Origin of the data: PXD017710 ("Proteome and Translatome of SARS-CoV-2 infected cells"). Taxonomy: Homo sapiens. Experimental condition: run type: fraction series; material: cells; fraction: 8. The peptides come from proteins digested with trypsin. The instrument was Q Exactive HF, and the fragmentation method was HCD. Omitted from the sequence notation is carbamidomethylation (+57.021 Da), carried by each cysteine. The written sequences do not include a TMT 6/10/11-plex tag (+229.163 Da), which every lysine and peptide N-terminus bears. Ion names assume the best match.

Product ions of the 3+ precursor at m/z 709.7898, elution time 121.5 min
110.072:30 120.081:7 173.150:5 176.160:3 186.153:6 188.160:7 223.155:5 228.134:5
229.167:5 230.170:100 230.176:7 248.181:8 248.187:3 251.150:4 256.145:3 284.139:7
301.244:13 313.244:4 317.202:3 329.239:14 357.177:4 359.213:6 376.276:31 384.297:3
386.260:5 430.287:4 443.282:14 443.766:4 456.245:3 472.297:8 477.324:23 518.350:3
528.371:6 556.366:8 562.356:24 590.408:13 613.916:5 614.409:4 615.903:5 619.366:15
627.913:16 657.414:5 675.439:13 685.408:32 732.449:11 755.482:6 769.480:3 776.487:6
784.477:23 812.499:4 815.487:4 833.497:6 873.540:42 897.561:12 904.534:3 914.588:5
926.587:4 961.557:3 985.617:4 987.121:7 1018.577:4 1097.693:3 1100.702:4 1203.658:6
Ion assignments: 376.276 y1 | 477.324 y2 | 590.408 y3 | 776.487 y4 | 873.540 y5 | 615.903 y6^2 | 329.239 b1 | 443.282 b2 | 556.366 b3 | 685.408 b4 | 784.477 b5 | 897.561 b6 | 627.913 b7^2 | 769.480 b9^2 | 301.244 a1 | 528.371 a3 | 657.414 a4 | 357.177 internal NLE | 456.245 internal NLEV | 230.170 intact tag
Plausible peptides: {"VNLEVIKPWITK": 0.99}
Elemental formula: C93[13C]12H174N19[15N]3O23
Theoretical neutral mass: 2126.3436 Da
Matched intensity: 57%
Bond coverage: 11 of 11
Protein match: Serine/arginine repetitive matrix protein 1 (SRRM1, Q8IYB3)
Protein's organism: Homo sapiens
Observed mass: 2126.348 Da
Stretches of unproven order: none
Likely co-fragmented peptide: ELFLTAGGAGGLHLWK, 3+, precursor 710.08. Ions: 472.297 b2 | 562.356 y2 | 619.366 b3 | 675.439 y3 | 732.449 b4 | 812.499 y4 | 833.497 b5 | 904.534 b6 | 961.557 b7 | 1018.577 b8 | 1203.658 b11